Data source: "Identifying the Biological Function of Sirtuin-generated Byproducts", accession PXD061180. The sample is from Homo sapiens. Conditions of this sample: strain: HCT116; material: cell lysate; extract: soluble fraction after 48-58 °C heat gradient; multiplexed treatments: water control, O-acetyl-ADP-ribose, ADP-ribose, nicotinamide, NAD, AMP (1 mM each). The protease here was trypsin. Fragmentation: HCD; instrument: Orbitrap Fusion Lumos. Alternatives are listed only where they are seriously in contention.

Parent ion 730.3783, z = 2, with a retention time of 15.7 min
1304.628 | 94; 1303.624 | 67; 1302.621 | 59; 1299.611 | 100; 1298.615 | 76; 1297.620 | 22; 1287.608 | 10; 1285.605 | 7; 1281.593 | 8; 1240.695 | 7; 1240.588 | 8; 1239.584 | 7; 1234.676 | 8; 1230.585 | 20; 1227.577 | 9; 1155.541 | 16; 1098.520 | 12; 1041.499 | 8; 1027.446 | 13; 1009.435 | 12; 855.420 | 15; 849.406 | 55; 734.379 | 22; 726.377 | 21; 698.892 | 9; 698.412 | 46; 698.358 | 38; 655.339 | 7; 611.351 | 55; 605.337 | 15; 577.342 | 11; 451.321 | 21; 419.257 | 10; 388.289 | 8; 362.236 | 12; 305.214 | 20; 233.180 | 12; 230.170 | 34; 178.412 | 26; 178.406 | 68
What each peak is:
- cleaved tag, 305.214
- b1, 362.236
- b2, 419.257
- y1, 451.321
- a3, 577.342
- b3, 605.337
- y2, 611.351
- y3, 726.377
- b4, 734.379
- b5, 849.406
- y4, 855.420
- b6, 1009.435
- y5, 1041.499
- y6, 1098.520
Call: (+304.21)-GGWEDC(+57.02)K(+304.21) [near certain, 99%]
Modifications: a TMTpro tag on the N-terminus, carbamidomethylation on C6 and a TMTpro tag on K7
Calculated monoisotopic mass: 1458.7422 Da
Intensity explained: 27%
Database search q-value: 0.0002
Taxon: Homo sapiens
Neutral mass: 1458.742 Da